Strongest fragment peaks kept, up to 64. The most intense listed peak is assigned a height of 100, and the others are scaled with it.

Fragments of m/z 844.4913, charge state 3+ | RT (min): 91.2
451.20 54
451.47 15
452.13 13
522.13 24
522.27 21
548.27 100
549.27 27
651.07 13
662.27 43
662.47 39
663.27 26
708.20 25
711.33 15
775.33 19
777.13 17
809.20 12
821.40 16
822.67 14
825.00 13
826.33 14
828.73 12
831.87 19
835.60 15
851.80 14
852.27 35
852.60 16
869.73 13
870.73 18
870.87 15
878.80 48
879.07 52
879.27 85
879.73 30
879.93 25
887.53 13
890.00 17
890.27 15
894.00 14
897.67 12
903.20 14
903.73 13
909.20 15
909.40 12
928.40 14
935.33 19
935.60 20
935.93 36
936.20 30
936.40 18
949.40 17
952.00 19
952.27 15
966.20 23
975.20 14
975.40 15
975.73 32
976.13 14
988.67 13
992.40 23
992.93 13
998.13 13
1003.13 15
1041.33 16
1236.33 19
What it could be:
* (+304.21)-ELIK(+114.03)VLEEANQAINPK(+304.21) (confidence 30%)
* anything else (confidence 70%)
Observed mass: 2530.452 Da
Peak annotations:
y2+	548.27
b12++	879.27
y1+	451.20
y3+	662.27
b13++	935.93
y2+ M+1	549.27
b14++	992.40
y4+	775.33

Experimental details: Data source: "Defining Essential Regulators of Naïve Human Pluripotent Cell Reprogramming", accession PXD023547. The sample is from Homo sapiens. Sample conditions: material: pluripotent stem cell chromatin; extract: anti-PCGF3+5 chromatin immunoprecipitation (RIME). The digestion used trypsin. Setup: Orbitrap Fusion Lumos, CID. Fragment m/z values are accurate only to about 0.5.